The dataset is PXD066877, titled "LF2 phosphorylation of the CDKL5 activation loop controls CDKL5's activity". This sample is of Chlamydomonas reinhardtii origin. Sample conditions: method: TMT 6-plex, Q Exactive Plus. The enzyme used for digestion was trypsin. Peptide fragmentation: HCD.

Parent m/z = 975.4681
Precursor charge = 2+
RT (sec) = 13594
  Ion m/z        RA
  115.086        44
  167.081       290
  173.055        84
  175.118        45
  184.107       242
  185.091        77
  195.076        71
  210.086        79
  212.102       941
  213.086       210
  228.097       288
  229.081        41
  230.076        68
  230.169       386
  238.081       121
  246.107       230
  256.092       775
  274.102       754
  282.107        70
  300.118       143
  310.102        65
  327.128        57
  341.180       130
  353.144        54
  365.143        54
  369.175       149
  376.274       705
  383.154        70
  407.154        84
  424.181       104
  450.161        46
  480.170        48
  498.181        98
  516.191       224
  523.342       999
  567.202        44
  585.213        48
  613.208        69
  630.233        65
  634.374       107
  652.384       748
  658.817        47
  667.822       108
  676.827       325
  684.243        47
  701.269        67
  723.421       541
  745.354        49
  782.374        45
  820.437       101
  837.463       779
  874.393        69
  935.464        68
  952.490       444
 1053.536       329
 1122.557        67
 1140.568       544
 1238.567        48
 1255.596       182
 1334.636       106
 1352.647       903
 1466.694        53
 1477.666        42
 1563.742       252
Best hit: DGTLPNPDSTDNAEFK[TMT6plex]
Estimated confidence: very strong, 99%
Modifications: a TMT 6/10/11-plex tag on K16 | Calculated mass: 1948.9217 Da | Precursor mass error: -0.0 ppm | Cleavages seen: 14 of 15 | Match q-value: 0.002 | Protein match: Adenosylhomocysteinase (CHLRE_03g204250v5, A8IXE0) | Residues: 159-174 | Taxon: Chlamydomonas reinhardtii
Peak identities: 376.27 (y1), 523.34 (y2), 652.38 (y3), 723.42 (y4), 837.46 (y5), 952.49 (y6), 1053.54 (y7), 1140.57 (y8), 1255.60 (y9), 1352.65 (y10), 676.83 (y10^2), 1466.69 (y11), 1563.74 (y12), 782.37 (y12^2), 173.06 (b2), 274.10 (b3), 634.37 (y3-H2O), 820.44 (y5-NH3), 935.46 (y6-NH3), 1122.56 (y8-H2O), 1238.57 (y9-NH3), 1334.64 (y10-H2O), 667.82 (y10-H2O^2), 256.09 (b3-H2O), 369.18 (b4-H2O), 246.11 (a3), 184.11 (internal-PN-CO), 185.09 (internal-PD-CO), 212.10 (internal-PN), 213.09 (internal-PD), 230.08 (internal-DN), 282.11 (internal-PDS-H2O), 300.12 (internal-PDS), 327.13 (internal-NPD), 424.18 (internal-PNPD), 516.19 (internal-PDSTD), 630.23 (internal-PDSTDN), 230.17 (whole tag)